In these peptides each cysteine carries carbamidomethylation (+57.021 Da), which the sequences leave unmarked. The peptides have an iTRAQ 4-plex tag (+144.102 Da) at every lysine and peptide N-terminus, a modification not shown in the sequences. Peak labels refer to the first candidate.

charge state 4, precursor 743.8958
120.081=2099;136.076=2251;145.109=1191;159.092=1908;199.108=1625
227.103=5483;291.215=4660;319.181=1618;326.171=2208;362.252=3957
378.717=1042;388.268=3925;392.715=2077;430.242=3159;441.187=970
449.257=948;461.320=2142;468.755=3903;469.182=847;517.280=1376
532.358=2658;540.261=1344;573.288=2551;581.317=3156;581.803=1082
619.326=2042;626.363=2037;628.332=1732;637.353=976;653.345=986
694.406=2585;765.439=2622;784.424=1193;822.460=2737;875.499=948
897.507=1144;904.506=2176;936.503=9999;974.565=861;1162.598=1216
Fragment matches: 291.22 is y1 +K; 362.25 is y2 +A; 461.32 is y3 +V; 532.36 is y4 +A; 875.50 is y7 +DDI; 974.57 is y8 +V; 637.35 is b4; 319.18 is b4 2+; 784.42 is b5 +F; 392.72 is b5 2+; 897.51 is b6 +I; 449.26 is b6 2+; 628.33 is b10-H2O 2+; 120.08 is imm(F); 136.08 is imm(Y); 145.11 is tag ion
Call: QIHNFISTSTFSQYTVVDDIAVAK
Confidence in the match: fairly high
PTMs: only the fixed ones
Elemental formula: C129[13C]6H210N32[15N]2O41
Theoretical neutral mass: 2971.5535 Da
Mass error: +0.2 ppm
Intensity explained: 33%
Bonds covered: 9 of 23
From protein: Alcohol dehydrogenase 1 (Adh1, P00329)

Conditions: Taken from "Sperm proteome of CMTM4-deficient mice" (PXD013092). Species of origin: Mus musculus. Proteins were subjected to digestion with trypsin. Spectrometer: Q Exactive.